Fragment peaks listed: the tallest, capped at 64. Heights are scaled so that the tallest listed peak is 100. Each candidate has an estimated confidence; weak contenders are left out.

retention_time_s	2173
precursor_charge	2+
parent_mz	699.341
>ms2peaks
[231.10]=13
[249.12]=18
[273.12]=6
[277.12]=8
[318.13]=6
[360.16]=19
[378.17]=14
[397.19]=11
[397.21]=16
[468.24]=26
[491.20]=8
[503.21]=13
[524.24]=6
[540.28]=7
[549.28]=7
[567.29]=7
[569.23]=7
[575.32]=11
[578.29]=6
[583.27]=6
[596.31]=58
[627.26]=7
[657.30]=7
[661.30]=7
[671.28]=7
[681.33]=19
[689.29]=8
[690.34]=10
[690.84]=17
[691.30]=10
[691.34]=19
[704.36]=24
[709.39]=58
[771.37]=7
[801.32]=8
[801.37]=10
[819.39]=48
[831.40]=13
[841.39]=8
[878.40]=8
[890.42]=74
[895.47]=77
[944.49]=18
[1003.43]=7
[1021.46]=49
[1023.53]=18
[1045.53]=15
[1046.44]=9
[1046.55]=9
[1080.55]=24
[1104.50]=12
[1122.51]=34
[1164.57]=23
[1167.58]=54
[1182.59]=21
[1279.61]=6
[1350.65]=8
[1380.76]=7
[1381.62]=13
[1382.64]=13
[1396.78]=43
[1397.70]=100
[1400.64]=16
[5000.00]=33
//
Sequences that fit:
* TESGQWIQASYK	high
Modified residues: none | Elemental formula: C62H92N16O21 | Calculated mass: 1396.6623 Da | Share of listed intensity explained: 35% | Bonds covered: 8 of 11 | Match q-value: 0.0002 | Neutral mass: 1396.667 Da
Peak labels:
- y3, 397.21
- y4, 468.24
- y5, 596.31
- y6, 709.39
- y7, 895.47
- y8, 1023.53
- y9, 1080.55
- y10, 1167.58
- b2, 231.10
- b3, 318.13
- b5, 503.21
- b6, 689.29
- y5-H2O, 578.29
- b6-H2O, 671.28
- a6, 661.30
- p-H2O++, 690.34
- internal-SGQ, 273.12
- p-H2O++ 13C, 690.84
- p-H2O++ 13C2, 691.34

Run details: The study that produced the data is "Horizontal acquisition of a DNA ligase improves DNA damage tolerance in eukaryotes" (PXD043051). Taxonomy: Adineta vaga. Conditions of this sample: material: whole animal soluble protein extract. Enzyme used for proteolysis: trypsin. The experiment used timsTOF Pro as its mass spectrometer.